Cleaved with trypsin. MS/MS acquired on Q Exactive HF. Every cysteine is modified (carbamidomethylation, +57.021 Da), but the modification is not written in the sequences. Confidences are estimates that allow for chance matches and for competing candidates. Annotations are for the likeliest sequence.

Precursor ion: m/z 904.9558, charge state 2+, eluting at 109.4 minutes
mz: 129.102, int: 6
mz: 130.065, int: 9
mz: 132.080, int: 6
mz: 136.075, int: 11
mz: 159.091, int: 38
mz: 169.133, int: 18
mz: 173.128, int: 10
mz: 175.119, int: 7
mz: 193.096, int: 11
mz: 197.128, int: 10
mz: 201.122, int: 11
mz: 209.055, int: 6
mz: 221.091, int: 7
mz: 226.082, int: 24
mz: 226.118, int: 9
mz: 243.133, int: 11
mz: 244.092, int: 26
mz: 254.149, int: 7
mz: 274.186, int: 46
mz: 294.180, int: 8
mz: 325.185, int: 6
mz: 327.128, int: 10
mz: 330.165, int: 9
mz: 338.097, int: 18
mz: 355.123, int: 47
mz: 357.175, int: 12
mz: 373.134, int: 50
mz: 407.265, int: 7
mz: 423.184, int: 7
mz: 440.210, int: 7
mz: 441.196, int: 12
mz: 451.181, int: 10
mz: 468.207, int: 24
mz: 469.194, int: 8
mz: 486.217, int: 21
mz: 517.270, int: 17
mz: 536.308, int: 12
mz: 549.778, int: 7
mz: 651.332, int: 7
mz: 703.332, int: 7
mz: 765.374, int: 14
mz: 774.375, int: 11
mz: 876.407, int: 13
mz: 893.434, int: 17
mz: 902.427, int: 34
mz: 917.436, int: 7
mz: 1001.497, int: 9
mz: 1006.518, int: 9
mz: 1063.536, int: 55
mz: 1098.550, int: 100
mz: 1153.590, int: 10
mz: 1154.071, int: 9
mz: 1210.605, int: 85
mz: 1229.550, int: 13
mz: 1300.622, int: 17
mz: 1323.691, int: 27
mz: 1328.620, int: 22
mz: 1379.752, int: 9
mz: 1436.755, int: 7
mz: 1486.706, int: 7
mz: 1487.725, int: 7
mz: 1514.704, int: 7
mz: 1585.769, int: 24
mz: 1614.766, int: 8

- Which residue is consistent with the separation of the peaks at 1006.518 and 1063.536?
  The gap equals 57.018 and corresponds to glycine (G), which has a residue mass of 57.021.

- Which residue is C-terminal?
  Lysine, K.

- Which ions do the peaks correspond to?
  294.180 (y2 +FK) | 407.265 (y3 +L) | 536.308 (y4 +E) | 651.332 (y5 +D) | 765.374 (y6 +N) | 893.434 (y7 +Q) | 1006.518 (y8 +I) | 1063.536 (y9 +G) | 1210.605 (y10 +F) | 1323.691 (y11 +I) | 244.092 (b2 +EN) | 373.134 (b3 +E) | 486.217 (b4 +L) | 129.102 (y1-H2O) | 876.407 (y7-NH3) | 226.082 (b2-H2O) | 355.123 (b3-H2O) | 468.207 (b4-H2O) | 469.194 (b4-NH3) | 243.133 (internal EL) | 357.175 (internal NEL)

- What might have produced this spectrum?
  ENELIFGIQNDELFK
ID confidence: very strong
Runners-up: none

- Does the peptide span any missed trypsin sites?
  None were missed.

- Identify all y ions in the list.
  y2, y3, y4, y5, y6, y7, y8, y9, y10 and y11.

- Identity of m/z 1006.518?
  It is y8 at m/z 1006.518: the last 8 residues (IQNDELFK), charge 1+.